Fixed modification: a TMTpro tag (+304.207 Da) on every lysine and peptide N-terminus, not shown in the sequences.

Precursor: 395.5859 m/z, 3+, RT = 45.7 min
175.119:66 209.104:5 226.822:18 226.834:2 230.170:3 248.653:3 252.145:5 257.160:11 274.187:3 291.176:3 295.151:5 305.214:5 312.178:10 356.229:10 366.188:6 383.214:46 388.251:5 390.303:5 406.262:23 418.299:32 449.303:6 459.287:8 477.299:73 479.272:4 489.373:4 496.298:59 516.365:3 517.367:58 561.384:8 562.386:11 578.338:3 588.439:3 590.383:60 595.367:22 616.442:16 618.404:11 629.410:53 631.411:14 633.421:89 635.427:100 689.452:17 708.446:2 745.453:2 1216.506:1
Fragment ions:
- y(1) +R, 175.119
- y(2) +H, 312.178
- y(3) +A, 383.214
- y(4) +I, 496.298
- y(4)^2, 248.653
- y(5) +V, 595.367
- y(6) +L, 708.446
- b(1) +T, 406.262
- b(2) +A, 477.299
- b(3) +L, 590.383
- b(4) +V, 689.452
- y(2)-NH3, 295.151
- y(3)-NH3, 366.188
- y(4)-NH3, 479.272
- y(5)-NH3, 578.338
- b(2)-H2O, 459.287
- a(2), 449.303
- a(3), 562.386
- internal AH, 209.104
- whole tag, 305.214
ID: TALVIAHR [0.99]
Calculated mass: 1183.7362 Da
Precursor mass error: -0.3 ppm
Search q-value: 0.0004
Species: Bdellovibrio bacteriovorus

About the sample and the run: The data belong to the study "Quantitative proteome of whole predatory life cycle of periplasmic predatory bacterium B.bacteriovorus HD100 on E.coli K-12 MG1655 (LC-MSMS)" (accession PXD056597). Species: Bdellovibrio bacteriovorus HD100. Recorded for this sample: strain: HD100 and K-12 MG1655; material: cell pellet; genotype: wild type; medium: Ca/HEPES buffer. Proteins were proteolysed with trypsin. Data were collected on Orbitrap Fusion Lumos.